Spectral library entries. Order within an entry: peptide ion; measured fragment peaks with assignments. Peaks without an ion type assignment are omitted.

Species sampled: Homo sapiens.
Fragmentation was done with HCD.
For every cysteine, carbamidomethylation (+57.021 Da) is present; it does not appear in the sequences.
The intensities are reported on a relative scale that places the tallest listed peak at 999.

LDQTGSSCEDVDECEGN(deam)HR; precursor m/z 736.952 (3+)
101.071[69] imm Q
102.055[169] imm E
133.043[130] imm C(cam)
175.119[193] y1
215.102[51] internal DV
216.098[70] internal DQ-CO
229.118[148] b2
244.093[333] internal DQ
245.077[140] internal ED
290.081[63] internal CE
312.178[999] y2
327.130[54] internal DQT-H2O
329.182[99] a3
330.130[65] internal DVD
339.167[102] b3-H2O
345.140[69] internal DQT
357.177[325] b3
387.154[122] y6 2+
405.108[94] internal CED
427.204[70] y3
440.215[59] b4-H2O
442.669[90] y7-H2O 2+
451.674[87] y7 2+
458.225[59] b4
484.226[318] y4
492.140[80] internal SCED
509.189[129] y8 2+
558.722[100] y9 2+
602.278[53] b6
613.269[248] y5
731.281[78] prec-NH3 3+
760.770[97] y12 2+
773.301[408] y6
804.288[173] y13 2+
847.805[161] y14 2+
867.309[100] y15-H2O 2+
876.317[464] y15 2+
884.331[82] y7-H2O
902.343[368] y7
917.834[175] y16-H2O 2+
926.840[758] y16 2+
978.386[79] b9
982.357[101] y17-NH3 2+
999.360[65] y8-H2O
1017.369[702] y8
1039.377[63] y18-H2O 2+
1039.874[102] y18-NH3 2+
1048.382[222] y18 2+
1093.411[356] b10
1116.438[139] y9
1231.468[131] y10
1307.506[70] b12
Confidence in the match: 99%